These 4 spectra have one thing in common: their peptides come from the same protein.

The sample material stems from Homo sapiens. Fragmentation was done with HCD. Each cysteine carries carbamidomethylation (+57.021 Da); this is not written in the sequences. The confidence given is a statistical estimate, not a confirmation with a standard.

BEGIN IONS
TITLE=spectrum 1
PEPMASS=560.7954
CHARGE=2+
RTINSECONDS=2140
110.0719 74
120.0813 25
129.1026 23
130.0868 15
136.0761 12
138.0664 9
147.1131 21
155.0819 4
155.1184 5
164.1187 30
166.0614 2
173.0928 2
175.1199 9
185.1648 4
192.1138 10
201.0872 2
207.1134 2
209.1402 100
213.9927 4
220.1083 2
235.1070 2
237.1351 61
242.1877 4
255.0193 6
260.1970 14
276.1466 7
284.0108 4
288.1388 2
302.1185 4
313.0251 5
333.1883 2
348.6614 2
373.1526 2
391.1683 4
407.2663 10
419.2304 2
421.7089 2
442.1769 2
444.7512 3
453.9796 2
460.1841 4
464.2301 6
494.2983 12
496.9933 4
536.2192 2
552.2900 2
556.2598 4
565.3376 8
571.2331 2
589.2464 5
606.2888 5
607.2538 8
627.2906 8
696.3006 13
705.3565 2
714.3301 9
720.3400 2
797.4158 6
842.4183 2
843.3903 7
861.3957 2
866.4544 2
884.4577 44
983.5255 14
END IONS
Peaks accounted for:
147.1131  y1 +K
260.1970  y2 +L
407.2663  y3 +F
494.2983  y4 +S
565.3376  y5 +A
884.4577  y8 +STM
983.5255  y9 +V
237.1351  b2 +HV
556.2598  b5 +STM
627.2906  b6 +A
714.3301  b7 +S
861.3957  b8 +F
129.1026  y1-H2O
130.0868  y1-NH3
242.1877  y2-H2O
866.4544  y8-H2O
348.6614  b7-H2O^2
843.3903  b8-H2O
209.1402  a2
207.1134  internal SF-CO
235.1070  internal SF
391.1683  internal STMA
419.2304  internal ASFL
110.0719  imm. H
120.0813  imm. F
Best match: HVSTMASFLK, probability 99%

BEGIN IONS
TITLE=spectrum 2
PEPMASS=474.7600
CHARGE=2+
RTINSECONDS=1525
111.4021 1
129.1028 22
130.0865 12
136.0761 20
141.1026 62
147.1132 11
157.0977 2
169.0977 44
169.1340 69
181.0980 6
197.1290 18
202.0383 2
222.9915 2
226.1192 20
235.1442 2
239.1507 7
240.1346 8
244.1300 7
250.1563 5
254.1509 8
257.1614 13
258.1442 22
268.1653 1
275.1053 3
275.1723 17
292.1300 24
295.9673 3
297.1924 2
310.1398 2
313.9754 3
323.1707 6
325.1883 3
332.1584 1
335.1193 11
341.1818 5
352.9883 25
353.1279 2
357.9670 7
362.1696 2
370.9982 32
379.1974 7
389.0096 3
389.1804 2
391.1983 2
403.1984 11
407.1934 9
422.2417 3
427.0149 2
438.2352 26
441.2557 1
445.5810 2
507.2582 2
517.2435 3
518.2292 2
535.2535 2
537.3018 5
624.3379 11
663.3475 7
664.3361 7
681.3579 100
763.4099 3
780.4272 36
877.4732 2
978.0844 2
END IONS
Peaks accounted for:
147.1132  y1 +K
275.1723  y2 +Q
438.2352  y3 +Y
537.3018  y4 +V
624.3379  y5 +S
681.3579  y6 +G
341.1818  y6^2
780.4272  y7 +V
877.4732  y8 +P
169.0977  b2 +AP
268.1653  b3 +V
325.1883  b4 +G
129.1028  y1-H2O
130.0865  y1-NH3
257.1614  y2-H2O
258.1442  y2-NH3
663.3475  y6-H2O
664.3361  y6-NH3
250.1563  b3-H2O
141.1026  a2
297.1924  a4
157.0977  internal VG
169.1340  internal PV-CO
197.1290  internal PV
226.1192  internal VGS-H2O
244.1300  internal VGS
254.1509  internal PVG
292.1300  internal YQ
391.1983  internal VYQ
407.1934  internal GSVY
136.0761  imm. Y
Best match: APVGSVYQK, probability 99%

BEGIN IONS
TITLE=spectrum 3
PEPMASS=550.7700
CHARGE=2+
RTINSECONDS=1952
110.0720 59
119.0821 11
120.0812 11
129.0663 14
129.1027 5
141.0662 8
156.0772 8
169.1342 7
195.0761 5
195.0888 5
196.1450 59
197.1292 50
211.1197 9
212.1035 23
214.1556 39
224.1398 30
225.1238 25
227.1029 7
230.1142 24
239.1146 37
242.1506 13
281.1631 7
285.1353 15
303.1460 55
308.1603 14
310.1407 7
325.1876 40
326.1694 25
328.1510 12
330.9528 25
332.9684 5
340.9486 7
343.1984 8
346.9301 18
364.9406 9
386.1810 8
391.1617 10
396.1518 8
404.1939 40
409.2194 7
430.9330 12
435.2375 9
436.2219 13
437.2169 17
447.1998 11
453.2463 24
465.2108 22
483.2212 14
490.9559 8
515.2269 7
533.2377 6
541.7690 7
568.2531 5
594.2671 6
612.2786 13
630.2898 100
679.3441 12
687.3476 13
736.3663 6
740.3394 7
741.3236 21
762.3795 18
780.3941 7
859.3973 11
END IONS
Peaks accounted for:
303.1460  y2 +HF
404.1939  y3 +T
533.2377  y4 +E
630.2898  y5 +P
859.3973  y7 +TQ
242.1506  b2 +QL
343.1984  b3 +T
285.1353  y2-H2O
386.1810  y3-H2O
515.2269  y4-H2O
612.2786  y5-H2O
740.3394  y6-H2O
741.3236  y6-NH3
224.1398  b2-H2O
225.1238  b2-NH3
325.1876  b3-H2O
326.1694  b3-NH3
453.2463  b4-H2O
679.3441  b6-H2O
780.3941  b7-H2O
214.1556  a2
541.7690  precursor-H2O^2
211.1197  internal TH-CO
212.1035  internal TQ-H2O
227.1029  internal PE
230.1142  internal TQ
239.1146  internal TH
310.1407  internal PET-H2O
328.1510  internal PET
465.2108  internal PETH
110.0720  imm. H
120.0812  imm. F
Best match: QLTQPETHF, probability 90%

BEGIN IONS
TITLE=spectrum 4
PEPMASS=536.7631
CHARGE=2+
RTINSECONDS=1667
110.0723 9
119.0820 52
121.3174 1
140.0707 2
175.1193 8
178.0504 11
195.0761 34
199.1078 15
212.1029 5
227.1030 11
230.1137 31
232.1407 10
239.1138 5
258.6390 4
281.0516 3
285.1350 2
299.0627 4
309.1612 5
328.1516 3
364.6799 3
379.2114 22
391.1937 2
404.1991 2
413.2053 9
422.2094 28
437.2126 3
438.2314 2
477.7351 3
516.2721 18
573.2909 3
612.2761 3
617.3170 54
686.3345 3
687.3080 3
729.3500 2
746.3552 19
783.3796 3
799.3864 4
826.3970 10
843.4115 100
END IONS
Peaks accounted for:
175.1193  y1 +R
232.1407  y2 +G
379.2114  y3 +F
516.2721  y4 +H
258.6390  y4^2
617.3170  y5 +T
309.1612  y5^2
746.3552  y6 +E
843.4115  y7 +P
422.2094  y7^2
230.1137  b2 +TQ
364.6799  y6-H2O^2
413.2053  y7-H2O^2
212.1029  b2-H2O
199.1078  internal PE-CO
227.1030  internal PE
239.1138  internal TH
285.1350  internal HF
328.1516  internal PET
612.2761  internal PETHF
110.0723  imm. H
Best match: TQPETHFGR, probability 99%

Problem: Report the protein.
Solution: Drebrin-like protein (DBNL, Q9UJU6).

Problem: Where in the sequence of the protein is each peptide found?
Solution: HVSTMASFLK (100-109), APVGSVYQK (156-164), QLTQPETHF (289-297), TQPETHFGR (291-299).

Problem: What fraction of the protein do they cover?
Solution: Coverage 7% (30/430 residues).